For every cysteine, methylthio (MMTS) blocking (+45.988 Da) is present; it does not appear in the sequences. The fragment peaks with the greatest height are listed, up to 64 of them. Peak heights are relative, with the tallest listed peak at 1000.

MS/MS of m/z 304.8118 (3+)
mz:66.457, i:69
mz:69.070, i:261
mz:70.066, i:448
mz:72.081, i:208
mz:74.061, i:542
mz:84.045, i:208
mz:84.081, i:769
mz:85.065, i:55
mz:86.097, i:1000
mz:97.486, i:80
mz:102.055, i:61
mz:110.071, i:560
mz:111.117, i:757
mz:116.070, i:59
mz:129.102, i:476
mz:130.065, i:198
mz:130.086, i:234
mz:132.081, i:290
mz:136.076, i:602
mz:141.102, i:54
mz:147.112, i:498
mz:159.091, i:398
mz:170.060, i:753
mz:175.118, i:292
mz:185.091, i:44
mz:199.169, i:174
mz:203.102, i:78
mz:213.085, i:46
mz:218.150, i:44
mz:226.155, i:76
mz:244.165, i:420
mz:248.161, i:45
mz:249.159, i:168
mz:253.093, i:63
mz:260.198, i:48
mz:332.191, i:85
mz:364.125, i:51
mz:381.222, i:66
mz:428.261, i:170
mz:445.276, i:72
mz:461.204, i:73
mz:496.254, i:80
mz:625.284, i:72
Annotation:
| m/z | ion |
|---|---|
| 147.112 | y1 |
| 74.061 | y1 2+ |
| 244.165 | y2 |
| 381.222 | y3 |
| 496.254 | y4 |
| 625.284 | y5 |
| 129.102 | y1-H2O |
| 130.086 | y1-NH3 |
| 226.155 | y2-H2O |
| 70.066 | P immonium |
| 84.045 | E-H2O immonium |
| 84.081 | K-NH3 immonium |
| 102.055 | E immonium |
| 110.071 | H immonium |
| 159.091 | W immonium |
Ranking:
1. WTEDHPK [confident]
PTMs: none
Chemical formula: C41H57N11O13
Precursor mass error: -0.2 ppm
From protein: GPI-anchor transamidase (GPI8, P49018)
Location: 132-138
Order taken from the database: W1-T2

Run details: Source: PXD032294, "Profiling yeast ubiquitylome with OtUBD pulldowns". Taxonomy: Saccharomyces cerevisiae. Sample conditions: material: whole cell lysate, affinity pulldown eluate; medium: YPD; time: mid-exponential phase. The protease here was trypsin. The mass spectrometer was Q Exactive.